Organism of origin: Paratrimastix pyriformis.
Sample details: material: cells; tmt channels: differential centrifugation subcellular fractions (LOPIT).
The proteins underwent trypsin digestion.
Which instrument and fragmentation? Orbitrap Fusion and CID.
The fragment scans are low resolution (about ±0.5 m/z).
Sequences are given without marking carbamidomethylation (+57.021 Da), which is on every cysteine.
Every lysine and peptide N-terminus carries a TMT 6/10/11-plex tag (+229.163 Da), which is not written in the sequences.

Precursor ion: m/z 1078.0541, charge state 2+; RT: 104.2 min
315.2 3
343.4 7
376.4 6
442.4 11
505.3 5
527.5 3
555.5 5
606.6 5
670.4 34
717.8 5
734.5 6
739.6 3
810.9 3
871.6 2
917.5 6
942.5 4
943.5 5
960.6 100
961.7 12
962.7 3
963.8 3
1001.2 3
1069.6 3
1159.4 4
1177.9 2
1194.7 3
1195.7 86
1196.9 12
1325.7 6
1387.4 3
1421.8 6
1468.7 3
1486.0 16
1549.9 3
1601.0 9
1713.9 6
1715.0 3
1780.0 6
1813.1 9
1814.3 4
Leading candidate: IVIDCSYDPEQTEK 99%
Mods: only the fixed ones | Precursor error: +0.7 ppm | Backbone bonds with an ion: 11 of 13 | Protein: tRNA (guanine(9)-N(1))-methyltransferase (PAPYR_9382, A0ABQ8UDA8) | Taxon: Paratrimastix pyriformis | Precursor neutral mass: 2154.094 Da
Peak identities: y6 = 960.6 | b8 = 1195.7 | b4 = 670.4 | y10 = 1486.0 | b8+i = 1196.9 | y6+i = 961.7 | b2 = 442.4 | y11 = 1601.0 | y13 = 1813.1 | b1 = 343.4 | y12 = 1713.9 | y4 = 734.5 | y1 = 376.4 | b6 = 917.5 | b13 = 1780.0 | b10 = 1421.8 | y9 = 1325.7 | y2 = 505.3 | y3 = 606.6 | b3 = 555.5 | y6-NH3 = 943.5 | y13+i = 1814.3 | b11 = 1549.9 | a3 = 527.5 | y10-NH3 = 1468.7 | a1 = 315.2 | y12+i = 1715.0